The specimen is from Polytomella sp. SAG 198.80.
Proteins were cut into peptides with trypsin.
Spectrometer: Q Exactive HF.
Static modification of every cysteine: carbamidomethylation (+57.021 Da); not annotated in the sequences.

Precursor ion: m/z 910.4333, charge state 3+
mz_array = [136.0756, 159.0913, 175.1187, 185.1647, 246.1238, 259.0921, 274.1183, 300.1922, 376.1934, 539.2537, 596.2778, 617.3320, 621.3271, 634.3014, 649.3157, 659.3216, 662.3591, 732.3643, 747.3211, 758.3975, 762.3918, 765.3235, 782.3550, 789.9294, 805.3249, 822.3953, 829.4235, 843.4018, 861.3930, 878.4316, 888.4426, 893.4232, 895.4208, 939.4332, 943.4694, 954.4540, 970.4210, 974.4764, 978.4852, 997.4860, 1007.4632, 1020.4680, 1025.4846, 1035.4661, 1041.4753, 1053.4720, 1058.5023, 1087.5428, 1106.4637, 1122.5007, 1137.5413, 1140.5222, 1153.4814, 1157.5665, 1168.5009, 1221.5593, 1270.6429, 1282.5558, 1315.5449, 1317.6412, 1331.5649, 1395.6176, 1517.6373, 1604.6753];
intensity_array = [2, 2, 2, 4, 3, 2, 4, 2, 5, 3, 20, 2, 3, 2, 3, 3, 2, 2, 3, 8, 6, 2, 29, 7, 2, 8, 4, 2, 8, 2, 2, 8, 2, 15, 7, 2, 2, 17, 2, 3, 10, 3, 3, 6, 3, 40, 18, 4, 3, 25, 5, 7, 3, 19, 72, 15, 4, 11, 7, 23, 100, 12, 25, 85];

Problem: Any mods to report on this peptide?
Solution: Yes, it is modified: oxidation on M18.

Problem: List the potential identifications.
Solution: {"EEYPDIKYDELIVDNACM(ox)QLVR": 0.99}

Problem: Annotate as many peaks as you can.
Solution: 1122.5007 y9+; 1317.6412 y11-NH3+; 1157.5665 y10-CH4SO+; 1058.5023 y9-CH4SO+; 1221.5593 y10+; 1395.6176 b11+; 1282.5558 b10+; 1007.4632 y8+; 822.3953 y6+; 893.4232 y7+; 758.3975 y6-CH4SO+; 943.4694 y8-CH4SO+; 659.3216 y11-NH3++; 1020.4680 b8-H2O+; 747.3211 b6+; 259.0921 b2+; 175.1187 y1+; 954.4540 b16++; 662.3591 y5+; 136.0756 imm. Y

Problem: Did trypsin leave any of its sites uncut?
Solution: 1 missed: after K7.

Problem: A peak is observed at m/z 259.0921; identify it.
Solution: At m/z 259.0921 the ion is b2+, which denotes the first 2 residues (EE), charge 1+.